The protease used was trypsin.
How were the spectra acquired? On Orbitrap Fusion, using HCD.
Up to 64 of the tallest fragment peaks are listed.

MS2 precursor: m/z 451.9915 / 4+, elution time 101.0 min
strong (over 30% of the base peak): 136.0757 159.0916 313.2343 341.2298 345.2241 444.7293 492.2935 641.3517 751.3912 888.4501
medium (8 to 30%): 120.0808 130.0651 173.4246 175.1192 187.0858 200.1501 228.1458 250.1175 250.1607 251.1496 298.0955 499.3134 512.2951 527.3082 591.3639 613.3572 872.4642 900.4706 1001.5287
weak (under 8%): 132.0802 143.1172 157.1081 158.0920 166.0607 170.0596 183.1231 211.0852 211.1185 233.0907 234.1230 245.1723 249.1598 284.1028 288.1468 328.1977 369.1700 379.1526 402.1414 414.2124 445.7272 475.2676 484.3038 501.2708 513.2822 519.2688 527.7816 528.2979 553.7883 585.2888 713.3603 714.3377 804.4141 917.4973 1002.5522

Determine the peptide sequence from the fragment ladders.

The precursor's neutral mass is 1803.937 Da, given m/z 451.9915 and charge 4+.

Beginning at water plus a proton (19.018), read the y ions from the C-terminus:
y1 175.1192: +156.1014 = R
y3 345.2241: +170.1049 = a gap that could be A + V, or G + L/I
y4 492.2935: +147.0694 = F
y5 591.3639: +99.0704 = V
y6 751.3912: +160.0273 = C(+57.02)
y7 888.4501: +137.0589 = H
y8 1001.5287: +113.0786 = L/I
Intact peptide (MH+) less the final y ion: 803.42 = an unassigned stretch

b series | from N-terminus | start H+ (1.007):
b2 228.1458: +227.1385 = a gap that could be A + R, or L/I + N, or Q + V
b3 341.2298: +113.0840 = L/I
b4 527.3082: +186.0784 = W
b5 641.3517: +114.0435 = N
b6 804.4141: +163.0624 = Y
b7 917.4973: +113.0832 = L/I

The steps fix [227.1385]LWNYLHC(+57.02)VF[170.1049]R, where a mass stands for residues that they leave open. L is written for L/I.

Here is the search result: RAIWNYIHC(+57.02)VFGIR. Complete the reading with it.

RA weighs 227.138, for the gap of 227.1385.
GI weighs 170.106, for the gap of 170.1049.
Peptide mass: 1803.936 Da (calculated).

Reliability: 0.99
Annotation: Imm-F at 120.08 | Imm-Y at 136.08 | y1-H2O at 157.11 | y1-NH3 at 158.09 | Imm-W at 159.09 | y1 at 175.12 | a2 at 200.15 | b2-NH3 at 211.12 | b2 at 228.15 | int(IH) at 251.15 | int(HC(+57.02)) at 298.10 | a3 at 313.23 | y3-NH3 at 328.20 | b3 at 341.23 | y3 at 345.22 | int(IWN) at 414.21 | y7++ at 444.73 | y4-NH3 at 475.27 | y4 at 492.29 | a4 at 499.31 | y8++ at 501.27 | b8-NH3++ at 519.27 | b4 at 527.31 | b8++ at 527.78 | y5 at 591.36 | a5 at 613.36 | b5 at 641.35 | y6 at 751.39 | b6 at 804.41 | y7 at 888.45 | b7-NH3 at 900.47 | b7 at 917.50 | y8 at 1001.53